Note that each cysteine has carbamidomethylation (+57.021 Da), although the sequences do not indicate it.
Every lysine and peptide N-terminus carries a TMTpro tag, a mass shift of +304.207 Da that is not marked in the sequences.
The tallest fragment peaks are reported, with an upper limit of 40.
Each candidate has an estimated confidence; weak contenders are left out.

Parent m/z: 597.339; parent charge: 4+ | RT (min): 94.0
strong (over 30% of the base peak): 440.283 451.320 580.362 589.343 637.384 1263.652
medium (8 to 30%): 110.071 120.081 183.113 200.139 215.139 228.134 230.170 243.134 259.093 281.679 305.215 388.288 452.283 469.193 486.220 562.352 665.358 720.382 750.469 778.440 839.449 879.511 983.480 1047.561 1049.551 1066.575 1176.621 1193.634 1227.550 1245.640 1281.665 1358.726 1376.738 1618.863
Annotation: y_1+ 451.320 | y_2+ 580.362 | y_3+ 637.384 | y_4+ 750.469 | y_5+ 879.511 | b_6+ 1066.575 | b_8+ 1281.665 | y_2-H2O+ 562.352 | y_2-H2O++ 281.679 | b_6-NH3+ 1049.551 | b_7-H2O+ 1176.621 | b_8-H2O+ 1263.652 | b_9-H2O+ 1376.738 | b_11-H2O+ 1618.863 | internal EL-CO 215.139 | internal EL 243.134 | internal EE 259.093 | intact tag 305.215
Best match: QVEELYQSLLELGEK
Estimated confidence: 99%
Other possibilities: none close
Modifications: only the fixed ones | Theoretical neutral mass: 2385.3288 Da | Intensity explained: 54% | Residues the ladder does not order: Q1-Y6, Q7-S8

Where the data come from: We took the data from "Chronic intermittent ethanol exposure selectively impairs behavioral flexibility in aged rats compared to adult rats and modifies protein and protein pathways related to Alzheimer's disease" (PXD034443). Sample organism: Rattus norvegicus. Proteins were cut into peptides with trypsin. Instrument | Q Exactive HF.